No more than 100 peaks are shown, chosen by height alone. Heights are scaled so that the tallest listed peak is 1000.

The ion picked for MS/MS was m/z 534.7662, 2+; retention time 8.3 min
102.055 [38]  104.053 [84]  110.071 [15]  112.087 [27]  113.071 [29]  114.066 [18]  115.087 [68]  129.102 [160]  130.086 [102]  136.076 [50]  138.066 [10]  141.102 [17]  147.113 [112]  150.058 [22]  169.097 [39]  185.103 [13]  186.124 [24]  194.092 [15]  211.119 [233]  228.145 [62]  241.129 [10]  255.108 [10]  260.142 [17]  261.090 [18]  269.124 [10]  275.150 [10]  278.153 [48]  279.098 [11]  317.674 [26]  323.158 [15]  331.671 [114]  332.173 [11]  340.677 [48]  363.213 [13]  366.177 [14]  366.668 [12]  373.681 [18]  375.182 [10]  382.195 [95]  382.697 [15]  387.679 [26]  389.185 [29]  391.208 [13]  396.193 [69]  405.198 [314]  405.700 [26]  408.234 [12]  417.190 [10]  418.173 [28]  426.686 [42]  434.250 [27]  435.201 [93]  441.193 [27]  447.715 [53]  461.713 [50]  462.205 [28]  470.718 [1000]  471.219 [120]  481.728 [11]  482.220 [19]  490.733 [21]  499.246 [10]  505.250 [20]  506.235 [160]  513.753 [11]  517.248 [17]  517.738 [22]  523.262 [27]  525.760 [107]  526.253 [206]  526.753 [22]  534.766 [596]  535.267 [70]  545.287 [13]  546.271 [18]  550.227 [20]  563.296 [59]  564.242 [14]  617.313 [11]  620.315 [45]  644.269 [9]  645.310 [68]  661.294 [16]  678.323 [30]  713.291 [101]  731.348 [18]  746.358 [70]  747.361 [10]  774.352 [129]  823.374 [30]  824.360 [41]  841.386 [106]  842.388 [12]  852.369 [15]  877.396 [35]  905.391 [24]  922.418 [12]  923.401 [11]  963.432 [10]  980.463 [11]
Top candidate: ARYDREMK
Reliability: 0.99
Formula: C44H73N15O14S | Monoisotopic mass: 1067.5182 Da | Error: -0.3 ppm | Matched intensity: 54% | Backbone bonds with an ion: 7 of 7 | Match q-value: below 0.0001 | Species: Mus musculus | Order not fixed by the main ion series: none
Peak annotations: 147.113 -> y1 +K, 278.153 -> y2 +M, 563.296 -> y4 +RE, 678.323 -> y5 +D, 841.386 -> y6 +Y, 499.246 -> y7++ +R, 228.145 -> b2 +AR, 391.208 -> b3 +Y, 506.235 -> b4 +D, 331.671 -> b5++ +R, 396.193 -> b6++ +E, 922.418 -> b7 +M, 461.713 -> b7++, 129.102 -> y1-H2O, 130.086 -> y1-NH3, 260.142 -> y2-H2O, 389.185 -> y3-H2O, 545.287 -> y4-H2O, 546.271 -> y4-NH3, 661.294 -> y5-NH3, 823.374 -> y6-H2O, 824.360 -> y6-NH3, 980.463 -> y7-NH3, 490.733 -> y7-NH3++, 211.119 -> b2-NH3, 645.310 -> b5-NH3, 323.158 -> b5-NH3++, 774.352 -> b6-NH3, 387.679 -> b6-NH3++, 905.391 -> b7-NH3, 363.213 -> a3, 525.760 -> precursor-H2O++, 526.253 -> precursor-NH3++, 534.766 -> precursor++, 261.090 -> int. EM, 279.098 -> int. YD, 417.190 -> int. REM, 435.201 -> int. RYD, 564.242 -> int. YDRE, 102.055 -> imm E, 104.053 -> imm M, 112.087 -> imm R-NH3, 136.076 -> imm Y, 332.173 -> b5++ iso1, 526.753 -> precursor-NH3++ iso1, 535.267 -> precursor++ iso1, 842.388 -> y6 iso1

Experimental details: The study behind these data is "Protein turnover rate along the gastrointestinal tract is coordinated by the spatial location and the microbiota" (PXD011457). Sample organism: Mus musculus. Recorded for this sample: fraction: SAX fraction pH 11. The proteins were cleaved with trypsin. The spectra were recorded with HCD fragmentation.